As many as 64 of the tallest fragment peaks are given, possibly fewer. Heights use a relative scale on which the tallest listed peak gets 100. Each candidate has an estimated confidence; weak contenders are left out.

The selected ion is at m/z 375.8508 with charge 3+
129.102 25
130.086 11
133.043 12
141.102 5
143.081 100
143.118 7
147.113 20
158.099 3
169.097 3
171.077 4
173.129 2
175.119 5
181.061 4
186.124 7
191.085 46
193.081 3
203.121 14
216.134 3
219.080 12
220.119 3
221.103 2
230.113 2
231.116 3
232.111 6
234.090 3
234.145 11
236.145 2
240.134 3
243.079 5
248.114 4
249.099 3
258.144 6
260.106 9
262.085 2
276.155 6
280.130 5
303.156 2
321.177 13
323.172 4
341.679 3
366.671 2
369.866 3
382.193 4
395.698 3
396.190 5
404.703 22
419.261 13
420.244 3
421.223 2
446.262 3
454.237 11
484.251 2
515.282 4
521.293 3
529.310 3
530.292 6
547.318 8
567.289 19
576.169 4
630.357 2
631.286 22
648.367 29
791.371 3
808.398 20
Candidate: SMVC[Carbamidomethyl]TQK[Carbamidomethyl]SK (confidence 90%)
Formula: C44H80N14O16S2
Theoretical neutral mass: 1124.5318 Da
Error: -1.1 ppm
Share of listed intensity explained: 46%
Backbone bonds with an ion: 7 of 8
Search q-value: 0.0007
From protein: DNA repair protein RAD50 (RAD50, Q92878)
Order not shown by the fragments: S1-M2
Marked peaks:
m/z 191.085: a2
m/z 648.367: y5
m/z 129.102: y1-H2O
m/z 404.703: y6 2+
m/z 147.113: y1
m/z 808.398: y6
m/z 419.261: y3
m/z 219.080: b2
m/z 133.043: C(cam) immonium
m/z 130.086: y1-NH3
m/z 454.237: y7 2+
m/z 234.145: y2
m/z 547.318: y4
m/z 530.292: y4-NH3
m/z 396.190: y6-NH3 2+
m/z 395.698: y6-H2O 2+
m/z 529.310: y4-H2O
m/z 216.134: y2-H2O
m/z 791.371: y6-NH3
m/z 630.357: y5-H2O

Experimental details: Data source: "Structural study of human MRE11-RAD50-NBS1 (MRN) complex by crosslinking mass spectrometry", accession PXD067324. The sample was prepared from Homo sapiens. Proteolysis: trypsin. Run on Orbitrap Exploris 480. Note that fragments of known charge are reported as if singly charged.